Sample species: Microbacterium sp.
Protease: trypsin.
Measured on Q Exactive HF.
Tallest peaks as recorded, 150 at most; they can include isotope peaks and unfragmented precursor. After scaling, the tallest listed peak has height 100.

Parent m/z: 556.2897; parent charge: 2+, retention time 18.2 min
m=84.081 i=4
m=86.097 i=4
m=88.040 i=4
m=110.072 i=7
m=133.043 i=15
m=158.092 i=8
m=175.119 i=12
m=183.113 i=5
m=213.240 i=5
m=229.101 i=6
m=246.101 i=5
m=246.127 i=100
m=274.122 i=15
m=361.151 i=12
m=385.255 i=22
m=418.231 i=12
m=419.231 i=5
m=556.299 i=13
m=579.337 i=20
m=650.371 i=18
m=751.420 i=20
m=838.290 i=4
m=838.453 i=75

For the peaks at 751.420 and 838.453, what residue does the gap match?
The gap amounts to 87.033; the matching residue is serine (S) at residue mass 87.032.

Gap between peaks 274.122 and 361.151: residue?
The gap equals 87.029 and corresponds to serine (S), which has a residue mass of 87.032.

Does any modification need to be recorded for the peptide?
Yes. Present: carbamidomethylation on C1.

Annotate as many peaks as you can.
| m/z | ion |
|---|---|
| 175.119 | y1 +R |
| 385.255 | y3 +PI |
| 579.337 | y5 +GH |
| 650.371 | y6 +A |
| 751.420 | y7 +T |
| 838.453 | y8 +S |
| 274.122 | b2 +C(+57.02)L |
| 361.151 | b3 +S |
| 158.092 | y1-NH3 |
| 133.043 | a1 |
| 246.127 | a2 |
| 86.097 | imm(L/I) |
| 110.072 | imm(H) |

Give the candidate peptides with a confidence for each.
C(+57.02)LSTAGHPIR
How sure: near certain, 99%
Alternative assignments: none found

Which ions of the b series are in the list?
b2 and b3.

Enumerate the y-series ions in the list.
y1, y3, y5, y6, y7 and y8.

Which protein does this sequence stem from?
Rieske 2Fe-2S domain-containing protein (PWF71_08090, A0AAJ6ASS0, Microbacterium maritypicum), residues 500 to 509 (not unique: other genes encoding it, 2).